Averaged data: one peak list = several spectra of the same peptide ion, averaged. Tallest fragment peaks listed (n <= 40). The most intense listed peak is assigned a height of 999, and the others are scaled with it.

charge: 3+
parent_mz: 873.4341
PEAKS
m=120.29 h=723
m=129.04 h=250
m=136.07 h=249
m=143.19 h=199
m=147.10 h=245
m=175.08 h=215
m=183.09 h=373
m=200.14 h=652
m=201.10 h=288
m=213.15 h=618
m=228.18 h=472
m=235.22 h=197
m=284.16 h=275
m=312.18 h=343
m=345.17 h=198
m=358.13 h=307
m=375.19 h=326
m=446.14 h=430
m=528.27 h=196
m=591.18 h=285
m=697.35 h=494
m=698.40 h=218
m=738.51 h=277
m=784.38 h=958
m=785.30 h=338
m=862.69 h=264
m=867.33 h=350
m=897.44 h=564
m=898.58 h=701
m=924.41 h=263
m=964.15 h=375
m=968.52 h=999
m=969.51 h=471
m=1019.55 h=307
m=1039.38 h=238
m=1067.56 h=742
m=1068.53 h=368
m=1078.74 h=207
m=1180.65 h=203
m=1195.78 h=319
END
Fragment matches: 175.08 is y_1+, 200.14 is a_2+, 228.18 is b_2+, 345.17 is y_3+, 358.13 is b_3-NH3+, 375.19 is b_3+, 446.14 is y_4+, 591.18 is y_12++, 697.35 is y_7+, 698.40 is y_7+ 13C, 784.38 is y_8+, 785.30 is y_8+ 13C, 867.33 is prec-H2O+++, 897.44 is y_9+, 898.58 is y_18++, 964.15 is y_19++, 968.52 is y_10+, 969.51 is y_10+ 13C, 1067.56 is y_11+, 1068.53 is y_11+ 13C, 1180.65 is y_12+
Candidates:
* QVFSTQ(deam)MGLSDQDIVALSGGHTLGR (70%)
* QVFSTQMGLSDQ(deam)DIVALSGGHTLGR (20%)
* Q(deam)VFSTQMGLSDQDIVALSGGHTLGR (5%)
Same sequence; the site is what is uncertain.

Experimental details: Sample organism: Zea mays. Dissociation method: HCD. Fragment m/z values are accurate only to about 0.5.